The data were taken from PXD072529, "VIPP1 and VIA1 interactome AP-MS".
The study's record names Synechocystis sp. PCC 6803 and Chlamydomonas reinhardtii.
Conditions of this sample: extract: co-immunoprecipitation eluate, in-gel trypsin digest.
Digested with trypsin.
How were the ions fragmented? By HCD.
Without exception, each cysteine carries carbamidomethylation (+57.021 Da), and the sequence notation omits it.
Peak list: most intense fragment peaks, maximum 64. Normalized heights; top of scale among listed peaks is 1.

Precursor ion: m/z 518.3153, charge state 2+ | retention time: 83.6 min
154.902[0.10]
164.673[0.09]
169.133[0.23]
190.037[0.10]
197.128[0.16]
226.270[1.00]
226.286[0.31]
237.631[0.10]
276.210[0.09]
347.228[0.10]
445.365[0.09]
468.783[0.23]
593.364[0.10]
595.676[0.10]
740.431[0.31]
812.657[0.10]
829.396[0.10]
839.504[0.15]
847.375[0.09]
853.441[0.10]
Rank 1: VPVFFVVTK
Estimated confidence: very strong, 99%
Elemental formula: C53H82N10O11
Calculated mass: 1034.6165 Da
Error: -0.4 ppm
Bond coverage: 5 of 8
Source protein: Elongation factor Tu, chloroplastic (CHLRE_03g159650v5, A0A2K3DWB3)
Protein positions: 358-366
Species: Chlamydomonas reinhardtii
Measured neutral mass: 1034.616 Da
Order not shown by the fragments: F5-V6, V7-K9
Peak labels:
169.133 a2
197.128 b2
347.228 y3
468.783 y8²⁺
593.364 y5
740.431 y6
839.504 y7